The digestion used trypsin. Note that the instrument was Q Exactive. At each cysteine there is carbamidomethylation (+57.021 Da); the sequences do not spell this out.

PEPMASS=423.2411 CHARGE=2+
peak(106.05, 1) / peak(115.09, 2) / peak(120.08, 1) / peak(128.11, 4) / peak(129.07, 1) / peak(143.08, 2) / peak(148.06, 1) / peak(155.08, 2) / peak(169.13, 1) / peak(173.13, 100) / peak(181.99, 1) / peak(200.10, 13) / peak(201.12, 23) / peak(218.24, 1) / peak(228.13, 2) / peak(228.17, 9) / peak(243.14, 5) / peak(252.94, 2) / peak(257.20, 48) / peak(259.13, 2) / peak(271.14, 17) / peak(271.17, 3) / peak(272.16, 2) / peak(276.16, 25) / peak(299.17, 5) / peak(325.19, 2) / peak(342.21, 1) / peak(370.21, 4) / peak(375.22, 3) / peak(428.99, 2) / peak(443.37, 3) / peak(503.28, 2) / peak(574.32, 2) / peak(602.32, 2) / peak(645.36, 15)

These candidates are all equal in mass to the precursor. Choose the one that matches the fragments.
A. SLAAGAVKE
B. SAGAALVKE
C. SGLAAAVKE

A, peptide SLAAGAVKE.

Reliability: confident
Assignments: 173.13 is a2, 276.16 is y2, 201.12 is b2, 271.14 is int. AAGA, 645.36 is y7, 200.10 is int. AAG, 228.17 is int. VK, 299.17 is int. AGAV, 375.22 is y3, 259.13 is y2-NH3, 325.19 is b4-H2O, 503.28 is y5, 115.09 is int. AA-CO, 272.16 is b3, 143.08 is int. AA, 228.13 is int. GAV, 574.32 is y6, 129.07 is int. AG, 148.06 is y1